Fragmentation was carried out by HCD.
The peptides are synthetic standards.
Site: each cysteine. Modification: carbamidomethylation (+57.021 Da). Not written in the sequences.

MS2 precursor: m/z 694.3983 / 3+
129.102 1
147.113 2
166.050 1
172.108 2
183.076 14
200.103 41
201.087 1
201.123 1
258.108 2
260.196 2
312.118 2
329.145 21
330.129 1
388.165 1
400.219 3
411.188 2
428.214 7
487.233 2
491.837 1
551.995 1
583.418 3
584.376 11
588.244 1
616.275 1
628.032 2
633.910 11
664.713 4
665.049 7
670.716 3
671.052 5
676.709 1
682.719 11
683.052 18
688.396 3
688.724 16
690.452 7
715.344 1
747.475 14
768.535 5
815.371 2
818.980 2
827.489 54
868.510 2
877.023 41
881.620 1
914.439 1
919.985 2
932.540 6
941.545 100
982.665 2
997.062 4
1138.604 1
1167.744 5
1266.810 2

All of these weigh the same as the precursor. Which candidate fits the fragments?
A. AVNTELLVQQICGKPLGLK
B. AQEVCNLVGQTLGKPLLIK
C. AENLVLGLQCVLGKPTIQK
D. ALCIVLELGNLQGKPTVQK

It's B: AQEVCNLVGQTLGKPLLIK.

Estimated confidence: almost certain
Ions assigned:
* 129.102 = y1-H2O
* 147.113 = y1
* 172.108 = a2
* 183.076 = b2-NH3
* 200.103 = b2
* 258.108 = int. QE
* 260.196 = y2
* 312.118 = b3-NH3
* 329.145 = b3
* 388.165 = int. CNL
* 400.219 = a4
* 411.188 = b4-NH3
* 428.214 = b4
* 487.233 = int. VCNL
* 491.837 = y9(2+)
* 583.418 = y5
* 584.376 = y11(2+)
* 588.244 = b5
* 628.032 = y17(3+)
* 633.910 = y12(2+)
* 670.716 = y18(3+)
* 671.052 = y18(3+) isotope
* 688.396 = prec-H2O(3+)
* 688.724 = prec-NH3(3+)
* 690.452 = y13(2+)
* 747.475 = y14(2+)
* 768.535 = y7
* 815.371 = b7
* 818.980 = y15-NH3(2+)
* 827.489 = y15(2+)
* 868.510 = y16-NH3(2+)
* 877.023 = y16(2+)
* 881.620 = y8
* 914.439 = b8
* 932.540 = y17-H2O(2+)
* 941.545 = y17(2+)
* 982.665 = y9
* 997.062 = y18-NH3(2+)
* 1167.744 = y11
* 1266.810 = y12